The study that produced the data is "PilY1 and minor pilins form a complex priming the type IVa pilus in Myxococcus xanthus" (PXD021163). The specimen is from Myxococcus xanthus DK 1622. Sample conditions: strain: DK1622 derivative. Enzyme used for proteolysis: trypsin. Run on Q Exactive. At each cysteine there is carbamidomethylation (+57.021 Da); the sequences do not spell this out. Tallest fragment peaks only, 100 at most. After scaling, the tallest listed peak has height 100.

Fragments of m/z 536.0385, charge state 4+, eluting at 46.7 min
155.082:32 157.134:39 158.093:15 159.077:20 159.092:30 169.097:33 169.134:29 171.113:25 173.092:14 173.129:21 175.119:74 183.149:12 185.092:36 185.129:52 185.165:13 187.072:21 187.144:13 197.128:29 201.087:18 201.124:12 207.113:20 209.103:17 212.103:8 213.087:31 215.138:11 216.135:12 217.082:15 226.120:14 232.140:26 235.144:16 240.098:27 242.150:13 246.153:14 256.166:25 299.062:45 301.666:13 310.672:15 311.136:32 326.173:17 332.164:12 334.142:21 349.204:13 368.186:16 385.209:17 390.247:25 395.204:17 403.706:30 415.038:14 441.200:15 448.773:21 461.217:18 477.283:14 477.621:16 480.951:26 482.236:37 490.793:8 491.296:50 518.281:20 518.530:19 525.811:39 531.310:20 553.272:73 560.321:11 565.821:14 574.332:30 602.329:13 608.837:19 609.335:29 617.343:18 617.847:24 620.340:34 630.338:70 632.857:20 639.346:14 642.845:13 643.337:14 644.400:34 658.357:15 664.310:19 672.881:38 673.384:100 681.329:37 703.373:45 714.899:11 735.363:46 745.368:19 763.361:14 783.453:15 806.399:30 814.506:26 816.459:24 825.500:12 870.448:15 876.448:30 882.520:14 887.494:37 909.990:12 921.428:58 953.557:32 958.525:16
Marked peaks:
y1: 175.12
y8: 921.43
y4: 491.30
y6: 735.36
b10²⁺: 525.81
y5: 620.34
b2: 169.10
b17²⁺: 876.45
y7²⁺: 403.71
y7: 806.40
y3: 390.25
y19⁴⁺: 518.28
y19⁴⁺ M+1: 518.53
y8²⁺: 461.22
int. VAVD: 385.21
y17²⁺: 958.53
y6²⁺: 368.19
y1-NH3: 158.09
y18³⁺: 658.36
y5²⁺: 310.67
y4²⁺: 246.15
y17³⁺: 639.35
b3: 226.12
y5-H2O²⁺: 301.67
y5-H2O: 602.33
y16²⁺: 909.99
Possible sequences:
#1 APGPYLRPVVAVDADETSKR (confident, 99%)
Modified residues: none | Theoretical neutral mass: 2140.1277 Da | Precursor mass error: -1.3 ppm | Explained intensity: 28% | Backbone bonds with an ion: 12 of 19 | Protein match: Universal stress family protein (MXAN_5113, Q1D256) | Residues: 151-170 | Species: Myxococcus xanthus | Stretches of unproven order: Y5-V10, A11-V12, S18-K19